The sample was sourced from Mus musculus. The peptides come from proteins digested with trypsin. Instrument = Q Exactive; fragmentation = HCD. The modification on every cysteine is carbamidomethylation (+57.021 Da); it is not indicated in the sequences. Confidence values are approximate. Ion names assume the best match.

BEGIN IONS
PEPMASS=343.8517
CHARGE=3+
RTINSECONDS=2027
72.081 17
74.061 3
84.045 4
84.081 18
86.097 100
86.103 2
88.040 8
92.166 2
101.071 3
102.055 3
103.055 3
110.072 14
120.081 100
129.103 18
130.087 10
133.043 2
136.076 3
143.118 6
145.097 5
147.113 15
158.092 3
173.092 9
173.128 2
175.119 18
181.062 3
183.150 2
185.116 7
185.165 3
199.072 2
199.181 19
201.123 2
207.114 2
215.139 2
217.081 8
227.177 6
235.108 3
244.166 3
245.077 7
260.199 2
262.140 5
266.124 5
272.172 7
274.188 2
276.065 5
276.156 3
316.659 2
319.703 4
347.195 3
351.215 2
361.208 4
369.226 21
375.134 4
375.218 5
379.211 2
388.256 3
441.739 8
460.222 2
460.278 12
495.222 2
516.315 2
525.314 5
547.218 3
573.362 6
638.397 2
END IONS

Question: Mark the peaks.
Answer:
- y(1) +K, 147.113
- y(1)++, 74.061
- y(2) +L, 260.199
- y(3) +Q, 388.256
- y(4) +H, 525.314
- y(5) +L, 638.397
- y(5)++, 319.703
- y(7)++ +DE, 441.739
- y(1)-H2O, 129.103
- y(1)-NH3, 130.087
- y(6)-H2O++, 375.218
- a(2), 235.108
- int. DE-CO, 217.081
- int. DE, 245.077
- int. HQ, 266.124
- int. LHQ, 379.211
- int. DELH, 495.222
- E-H2O immonium, 84.045
- K-NH3 immonium, 84.081
- L/I immonium, 86.097
- D immonium, 88.040
- Q immonium, 101.071
- E immonium, 102.055
- H immonium, 110.072
- F immonium, 120.081

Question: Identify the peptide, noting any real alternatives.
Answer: FDELHQLK, probability 99%

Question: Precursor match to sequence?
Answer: That is an error of +4.0 ppm, since the calculated m/z is 343.8503.